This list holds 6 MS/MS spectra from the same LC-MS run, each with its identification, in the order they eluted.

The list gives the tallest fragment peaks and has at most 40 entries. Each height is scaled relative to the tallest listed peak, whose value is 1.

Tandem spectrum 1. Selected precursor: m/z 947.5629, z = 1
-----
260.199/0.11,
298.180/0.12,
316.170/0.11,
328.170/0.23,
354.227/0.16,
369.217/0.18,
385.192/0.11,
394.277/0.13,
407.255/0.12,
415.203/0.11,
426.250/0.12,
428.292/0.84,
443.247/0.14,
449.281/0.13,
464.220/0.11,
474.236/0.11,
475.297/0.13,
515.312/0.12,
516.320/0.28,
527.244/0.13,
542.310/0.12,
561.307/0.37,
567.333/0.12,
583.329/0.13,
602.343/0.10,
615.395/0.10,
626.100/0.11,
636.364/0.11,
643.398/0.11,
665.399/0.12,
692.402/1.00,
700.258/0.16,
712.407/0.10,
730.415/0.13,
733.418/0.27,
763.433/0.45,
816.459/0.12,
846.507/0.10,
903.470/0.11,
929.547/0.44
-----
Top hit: TLFASPLAK (0.90)
Formula: C45H74N10O12
Intensity explained: 30%
Source protein: Nuclear envelope pore membrane protein POM 121 (POM121, Q96HA1)
Position in protein: 104-112
Peak assignments: 428.292 is y(4), 929.547 is parent-H2O, 733.418 is y(7), 369.217 is int(ASPL), 730.415 is b(7), 515.312 is y(5), 298.180 is int(SPL), 846.507 is y(8), 712.407 is b(7)-H2O

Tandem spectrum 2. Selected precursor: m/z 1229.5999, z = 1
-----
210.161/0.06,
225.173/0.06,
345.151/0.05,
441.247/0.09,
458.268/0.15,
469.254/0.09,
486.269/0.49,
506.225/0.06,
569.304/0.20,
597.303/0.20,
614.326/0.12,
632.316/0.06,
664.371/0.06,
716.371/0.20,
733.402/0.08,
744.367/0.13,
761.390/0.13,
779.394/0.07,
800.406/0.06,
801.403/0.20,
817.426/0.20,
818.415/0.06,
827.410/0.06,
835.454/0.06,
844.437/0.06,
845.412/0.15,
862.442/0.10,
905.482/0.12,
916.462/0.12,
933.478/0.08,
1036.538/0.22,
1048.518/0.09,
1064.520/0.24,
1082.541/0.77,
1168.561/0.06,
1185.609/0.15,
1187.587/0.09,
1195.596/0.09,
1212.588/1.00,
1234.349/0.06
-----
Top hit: RISEQFTAMF (0.95)
Formula: C55H84N14O16S
Intensity explained: 37%
Peak assignments: 486.269 is b(4), 1064.520 is b(9), 1036.538 is a(9), 597.303 is b(5)-NH3, 845.412 is b(7)-NH3, 458.268 is a(4), 761.390 is b(6), 916.462 is b(8)-NH3, 905.482 is a(8), 614.326 is b(5), 862.442 is b(7), 933.478 is b(8), 733.402 is a(6), 506.225 is int(EQFT), 844.437 is b(7)-H2O

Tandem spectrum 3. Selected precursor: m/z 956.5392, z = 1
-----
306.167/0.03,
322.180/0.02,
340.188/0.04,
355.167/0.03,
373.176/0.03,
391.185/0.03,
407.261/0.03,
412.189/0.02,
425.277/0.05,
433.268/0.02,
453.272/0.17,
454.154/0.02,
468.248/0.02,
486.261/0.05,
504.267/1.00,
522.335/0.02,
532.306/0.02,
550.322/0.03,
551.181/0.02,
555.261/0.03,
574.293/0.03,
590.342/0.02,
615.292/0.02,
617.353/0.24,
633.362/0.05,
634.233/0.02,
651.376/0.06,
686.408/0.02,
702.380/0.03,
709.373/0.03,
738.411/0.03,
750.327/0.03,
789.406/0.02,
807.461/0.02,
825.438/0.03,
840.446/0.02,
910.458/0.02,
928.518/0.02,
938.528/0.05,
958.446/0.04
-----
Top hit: EPLLPTSSL (0.98)
Formula: C43H73N9O15
Intensity explained: 76%
Source protein: Partner and localizer of BRCA2 (PALB2, Q86YC2)
Position in protein: 528-536
Peak assignments: 504.267 is y(5), 617.353 is y(6), 453.272 is b(4), 651.376 is b(6), 938.528 is parent-H2O, 425.277 is a(4), 486.261 is y(5)-H2O, 633.362 is b(6)-H2O, 340.188 is b(3), 738.411 is b(7), 306.167 is y(3), 825.438 is b(8), 373.176 is int(PTSS), 550.322 is b(5), 522.335 is a(5)

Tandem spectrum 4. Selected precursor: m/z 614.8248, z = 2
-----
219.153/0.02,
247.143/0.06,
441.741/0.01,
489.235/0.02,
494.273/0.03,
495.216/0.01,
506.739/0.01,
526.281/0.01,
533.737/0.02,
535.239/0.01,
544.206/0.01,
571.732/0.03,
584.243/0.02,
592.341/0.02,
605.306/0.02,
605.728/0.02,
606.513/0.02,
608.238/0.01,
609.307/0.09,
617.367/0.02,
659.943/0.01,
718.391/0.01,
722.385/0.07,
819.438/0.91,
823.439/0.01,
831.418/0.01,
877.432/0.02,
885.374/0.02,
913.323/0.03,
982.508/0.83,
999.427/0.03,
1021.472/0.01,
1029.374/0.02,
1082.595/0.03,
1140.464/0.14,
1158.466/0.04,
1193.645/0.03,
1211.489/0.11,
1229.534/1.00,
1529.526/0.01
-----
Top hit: FVYPLDFART (0.95)
Formula: C60H85N13O15
Intensity explained: 53%
Peak assignments: 819.438 is y(7), 982.508 is y(8), 609.307 is y(5), 722.385 is y(6), 247.143 is b(2), 494.273 is y(4), 489.235 is int(YPLD), 219.153 is a(2)

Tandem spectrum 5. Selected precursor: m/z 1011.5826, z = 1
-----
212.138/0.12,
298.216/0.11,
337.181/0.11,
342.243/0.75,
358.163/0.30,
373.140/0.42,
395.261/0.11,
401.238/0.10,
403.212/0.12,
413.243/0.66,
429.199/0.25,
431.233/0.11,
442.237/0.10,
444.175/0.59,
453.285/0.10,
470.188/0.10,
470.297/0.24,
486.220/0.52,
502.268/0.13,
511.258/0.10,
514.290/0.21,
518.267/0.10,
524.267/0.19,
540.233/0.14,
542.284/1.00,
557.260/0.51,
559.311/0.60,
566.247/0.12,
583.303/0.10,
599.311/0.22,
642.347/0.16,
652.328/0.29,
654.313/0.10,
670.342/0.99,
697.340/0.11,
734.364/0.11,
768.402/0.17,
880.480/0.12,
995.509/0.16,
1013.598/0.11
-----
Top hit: AIIDEQPLI (0.95)
Formula: C46H78N10O15
Intensity explained: 59%
Source protein: LIM and senescent cell antigen-like-containing domain protein 1 (LIMS1, P48059)
Position in protein: 140-148
Peak assignments: 542.284 is b(5), 670.342 is b(6), 342.243 is y(3), 413.243 is b(4), 486.220 is int(IDEQ), 373.140 is int(DEQ), 358.163 is int(IDE), 652.328 is b(6)-H2O, 470.297 is y(4), 514.290 is a(5), 524.267 is b(5)-H2O, 642.347 is a(6), 880.480 is b(8), 697.340 is y(6)-NH3, 298.216 is b(3), 470.188 is int(DEQP), 453.285 is y(4)-NH3

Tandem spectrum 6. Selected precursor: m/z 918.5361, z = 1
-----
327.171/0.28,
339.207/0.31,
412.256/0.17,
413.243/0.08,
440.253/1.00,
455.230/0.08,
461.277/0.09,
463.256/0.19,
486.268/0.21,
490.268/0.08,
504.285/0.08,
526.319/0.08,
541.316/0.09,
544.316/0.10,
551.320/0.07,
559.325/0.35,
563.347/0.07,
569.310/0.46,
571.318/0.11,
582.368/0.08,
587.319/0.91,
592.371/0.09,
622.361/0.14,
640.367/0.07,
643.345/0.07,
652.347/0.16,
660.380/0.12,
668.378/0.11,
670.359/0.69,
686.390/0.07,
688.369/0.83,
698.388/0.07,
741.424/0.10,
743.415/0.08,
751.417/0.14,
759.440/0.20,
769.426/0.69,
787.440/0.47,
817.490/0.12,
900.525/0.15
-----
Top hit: TPQLFTVL (0.95)
Formula: C44H71N9O12
Intensity explained: 79%
Source protein: Splicing factor 3B subunit 2 (SF3B2, Q13435)
Position in protein: 780-787
Peak assignments: 440.253 is b(4), 587.319 is b(5), 688.369 is b(6), 769.426 is b(7)-H2O, 670.359 is b(6)-H2O, 787.440 is b(7), 569.310 is b(5)-H2O, 559.325 is a(5), 339.207 is int(PQL), 327.171 is b(3), 486.268 is int(PQLF), 759.440 is a(7), 412.256 is a(4), 900.525 is parent-H2O, 660.380 is a(6), 817.490 is y(7), 592.371 is y(5), 461.277 is y(4)-H2O, 490.268 is int(QLFT), 686.390 is int(PQLFTV)

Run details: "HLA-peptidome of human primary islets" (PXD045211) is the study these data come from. Species of origin: Homo sapiens. Experimental condition: material: pancreatic islets; clinical group: non-diabetic donor; treatment: none (untreated); extract: HLA class I-bound peptides (W6/32 immunoprecipitation). Digestion protocol: none (no protease). Acquired on timsTOF SCP.